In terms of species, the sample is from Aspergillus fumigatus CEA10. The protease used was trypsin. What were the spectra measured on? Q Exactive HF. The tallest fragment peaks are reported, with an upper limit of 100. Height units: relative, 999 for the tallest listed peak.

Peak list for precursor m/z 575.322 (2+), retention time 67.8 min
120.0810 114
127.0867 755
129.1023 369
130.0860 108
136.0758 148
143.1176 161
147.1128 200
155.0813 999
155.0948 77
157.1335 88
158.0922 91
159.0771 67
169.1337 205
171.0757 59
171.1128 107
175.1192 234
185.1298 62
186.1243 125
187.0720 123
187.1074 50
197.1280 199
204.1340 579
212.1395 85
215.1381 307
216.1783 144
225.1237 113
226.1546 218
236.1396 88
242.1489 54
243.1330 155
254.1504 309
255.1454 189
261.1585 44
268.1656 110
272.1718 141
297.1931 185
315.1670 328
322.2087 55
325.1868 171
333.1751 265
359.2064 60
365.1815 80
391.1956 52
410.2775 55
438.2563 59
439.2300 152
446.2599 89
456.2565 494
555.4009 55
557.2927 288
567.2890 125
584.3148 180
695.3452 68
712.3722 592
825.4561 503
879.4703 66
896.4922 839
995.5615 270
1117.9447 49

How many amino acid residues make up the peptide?
11 amino acid residues.

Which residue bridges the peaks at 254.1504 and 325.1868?
Gap of 71.0364 observed, consistent with residue mass 71.0371 for alanine (A).

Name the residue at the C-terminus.
Arginine, written R.

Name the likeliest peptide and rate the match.
1. GPVALQQPSPR	0.99

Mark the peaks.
[(175.1192, "y1"), (272.1718, "y2"), (359.2064, "y3"), (456.2565, "y4"), (584.3148, "y5"), (712.3722, "y6"), (825.4561, "y7"), (896.4922, "y8"), (995.5615, "y9"), (155.0813, "b2"), (254.1504, "b3"), (325.1868, "b4"), (158.0922, "y1-NH3"), (255.1454, "y2-NH3"), (439.2300, "y4-NH3"), (567.2890, "y5-NH3"), (695.3452, "y6-NH3"), (879.4703, "y8-NH3"), (236.1396, "b3-H2O"), (127.0867, "a2"), (226.1546, "a3"), (297.1931, "a4"), (143.1176, "internal VA-CO"), (157.1335, "internal AL-CO"), (169.1337, "internal PV-CO"), (171.1128, "internal VA"), (185.1298, "internal AL"), (197.1280, "internal PV"), (242.1489, "internal LQ"), (268.1656, "internal PVA")]

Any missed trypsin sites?
No site was missed.

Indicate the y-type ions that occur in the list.
y1, y2, y3, y4, y5, y6, y7, y8 and y9.

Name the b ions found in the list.
b2, b3 and b4.

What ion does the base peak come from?
Assignment for m/z 155.0813: b2, i.e. the first 2 residues (GP), charge 1+.